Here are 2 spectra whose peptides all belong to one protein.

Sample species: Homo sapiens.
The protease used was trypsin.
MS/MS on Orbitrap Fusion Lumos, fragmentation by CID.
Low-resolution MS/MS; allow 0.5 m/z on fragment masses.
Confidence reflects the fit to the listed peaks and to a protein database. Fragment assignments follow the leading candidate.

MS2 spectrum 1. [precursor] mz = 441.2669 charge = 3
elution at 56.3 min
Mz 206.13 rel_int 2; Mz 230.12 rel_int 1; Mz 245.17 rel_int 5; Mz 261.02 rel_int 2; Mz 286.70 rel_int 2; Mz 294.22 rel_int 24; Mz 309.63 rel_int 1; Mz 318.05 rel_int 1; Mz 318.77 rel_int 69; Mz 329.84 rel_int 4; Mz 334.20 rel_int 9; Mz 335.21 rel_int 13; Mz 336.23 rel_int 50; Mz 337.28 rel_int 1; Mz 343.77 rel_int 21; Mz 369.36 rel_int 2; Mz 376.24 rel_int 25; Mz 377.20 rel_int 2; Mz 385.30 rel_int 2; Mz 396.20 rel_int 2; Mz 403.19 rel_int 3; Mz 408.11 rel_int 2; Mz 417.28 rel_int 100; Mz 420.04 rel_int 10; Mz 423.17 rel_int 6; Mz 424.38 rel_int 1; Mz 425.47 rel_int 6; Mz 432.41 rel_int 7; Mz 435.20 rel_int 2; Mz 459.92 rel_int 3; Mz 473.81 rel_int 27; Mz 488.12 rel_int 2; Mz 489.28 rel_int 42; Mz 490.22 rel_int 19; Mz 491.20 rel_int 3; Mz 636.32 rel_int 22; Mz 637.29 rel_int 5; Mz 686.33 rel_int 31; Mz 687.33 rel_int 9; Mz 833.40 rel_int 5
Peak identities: 376.24 -> y1, 489.28 -> y2, 245.17 -> y2++, 636.32 -> y3, 318.77 -> y3++, 294.22 -> b5++, 686.33 -> b6, 343.77 -> b6++, 833.40 -> b7, 473.81 -> b8++, 435.20 -> parent-H2O+++, 377.20 -> y1 isotope, 637.29 -> y3 isotope, 687.33 -> b6 isotope
Likeliest peptide: RIGYPVM[Oxidation]IK[TMT6plex] (confidence 99%)

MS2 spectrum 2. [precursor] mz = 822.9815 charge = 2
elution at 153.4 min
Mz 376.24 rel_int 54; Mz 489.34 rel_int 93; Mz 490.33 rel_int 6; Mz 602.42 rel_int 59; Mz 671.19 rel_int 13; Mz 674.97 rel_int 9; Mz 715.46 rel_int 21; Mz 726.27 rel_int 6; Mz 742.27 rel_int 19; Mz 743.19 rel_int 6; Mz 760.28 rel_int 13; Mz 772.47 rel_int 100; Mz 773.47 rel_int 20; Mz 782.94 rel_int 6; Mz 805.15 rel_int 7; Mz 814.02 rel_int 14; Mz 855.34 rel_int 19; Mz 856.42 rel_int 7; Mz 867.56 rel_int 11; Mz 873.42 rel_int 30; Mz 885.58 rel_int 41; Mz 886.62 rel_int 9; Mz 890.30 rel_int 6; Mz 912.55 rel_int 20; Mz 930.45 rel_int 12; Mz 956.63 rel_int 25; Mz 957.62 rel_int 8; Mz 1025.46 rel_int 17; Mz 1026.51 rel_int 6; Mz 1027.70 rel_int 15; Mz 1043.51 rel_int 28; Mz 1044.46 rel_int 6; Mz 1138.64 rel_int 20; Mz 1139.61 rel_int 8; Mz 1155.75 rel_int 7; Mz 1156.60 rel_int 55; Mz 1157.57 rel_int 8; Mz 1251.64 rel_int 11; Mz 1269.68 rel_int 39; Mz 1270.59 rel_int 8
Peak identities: 376.24 -> y1, 489.34 -> y2, 602.42 -> y3, 715.46 -> y4, 772.47 -> y5, 885.58 -> y6, 956.63 -> y7, 1027.70 -> y8, 1155.75 -> y9, 760.28 -> b7, 873.42 -> b8, 930.45 -> b9, 1043.51 -> b10, 1156.60 -> b11, 1269.68 -> b12, 867.56 -> y6-H2O, 671.19 -> b6-H2O, 742.27 -> b7-H2O, 855.34 -> b8-H2O, 912.55 -> b9-H2O, 1025.46 -> b10-H2O, 1251.64 -> b12-H2O, 1138.64 -> b11-H2O or y9-NH3, 814.02 -> parent-H2O++, 490.33 -> y2 isotope, 773.47 -> y5 isotope, 886.62 -> y6 isotope, 957.62 -> y7 isotope, 1044.46 -> b10 isotope, 1157.57 -> b11 isotope, 1270.59 -> b12 isotope
Likeliest peptide: ESLC[Carbamidomethyl]QAALGLILK[TMT6plex] (confidence 99%)

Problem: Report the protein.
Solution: Methylcrotonoyl-CoA carboxylase subunit alpha, mitochondrial (MCCC1, Q96RQ3).

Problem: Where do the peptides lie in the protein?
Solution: RIGYPVMIK (197-205), ESLCQAALGLILK (506-518).

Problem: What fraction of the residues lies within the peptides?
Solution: The protein has 725 residues and they cover 22 of them (3%).